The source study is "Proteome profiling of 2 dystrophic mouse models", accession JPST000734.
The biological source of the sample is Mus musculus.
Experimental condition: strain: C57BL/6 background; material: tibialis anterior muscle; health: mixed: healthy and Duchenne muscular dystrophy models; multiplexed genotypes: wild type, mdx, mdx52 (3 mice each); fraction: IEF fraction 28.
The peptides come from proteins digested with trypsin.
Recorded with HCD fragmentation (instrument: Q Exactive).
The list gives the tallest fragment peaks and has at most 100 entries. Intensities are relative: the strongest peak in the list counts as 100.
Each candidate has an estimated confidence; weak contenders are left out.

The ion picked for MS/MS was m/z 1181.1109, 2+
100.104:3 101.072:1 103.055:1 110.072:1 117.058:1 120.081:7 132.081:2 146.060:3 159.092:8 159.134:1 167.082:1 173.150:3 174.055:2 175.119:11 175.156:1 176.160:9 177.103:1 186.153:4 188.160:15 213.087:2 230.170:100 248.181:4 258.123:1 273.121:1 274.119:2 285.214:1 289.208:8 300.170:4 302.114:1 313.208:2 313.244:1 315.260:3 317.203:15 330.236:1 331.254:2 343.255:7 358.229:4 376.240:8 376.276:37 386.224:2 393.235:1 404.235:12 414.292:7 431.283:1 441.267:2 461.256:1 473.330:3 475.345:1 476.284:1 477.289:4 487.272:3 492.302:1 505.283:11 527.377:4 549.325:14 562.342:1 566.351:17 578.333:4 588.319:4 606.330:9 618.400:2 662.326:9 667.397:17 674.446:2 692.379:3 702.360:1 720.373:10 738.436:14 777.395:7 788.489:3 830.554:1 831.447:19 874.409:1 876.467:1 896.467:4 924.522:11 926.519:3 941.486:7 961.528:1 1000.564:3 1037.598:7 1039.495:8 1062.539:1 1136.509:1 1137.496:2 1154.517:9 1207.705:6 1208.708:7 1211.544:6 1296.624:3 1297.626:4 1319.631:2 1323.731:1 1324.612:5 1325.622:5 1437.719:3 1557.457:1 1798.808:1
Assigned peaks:
y1 +K[TMT6plex] 376.276
y2 +W[Trp->Kynurenin] 566.351
y3 +T 667.397
y4 +A 738.436
y5 +W 924.522
y6 +I 1037.598
y8 +GI 1207.705
b1 +[TMT6plex]-S 317.203
b2 +S 404.235
b3 +T 505.283
b4 +T 606.330
b5 +N 720.373
b6 +G 777.395
b8 +FD 1039.495
b9 +D 1154.517
b10 +G 1211.544
b11 +I 1324.612
b12 +I 1437.719
y2-NH3 549.325
b2-H2O 386.224
b3-H2O 487.272
b4-H2O 588.319
b5-H2O 702.360
b9-H2O 1136.509
b9-NH3 1137.496
a1 289.208
a2 376.240
a3 477.289
a4 578.333
a5 692.379
a11 1296.624
WA internal 258.123
TNG internal 273.121
IW internal 300.170
Imm-F 120.081
Imm-W 159.092
tag ion 230.170
y8 13C 1208.708
a11 13C 1297.626
b11 13C 1325.622
Match: [TMT6plex]-SSTTNGFDDGIIWATW[Trp->Kynurenin]K[TMT6plex] (probable, 90%)
Modified residues: a TMT 6/10/11-plex tag on the N-terminus, oxidation to kynurenine on W16 and a TMT 6/10/11-plex tag on K17; Chemical formula: C101[13C]8H163N23[15N]2O33; Monoisotopic mass: 2360.2054 Da; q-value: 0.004; Protein match: Fibrinogen gamma chain (Fgg, Q8VCM7); Location: 382-398; Order not fixed by the main ion series: F7-D8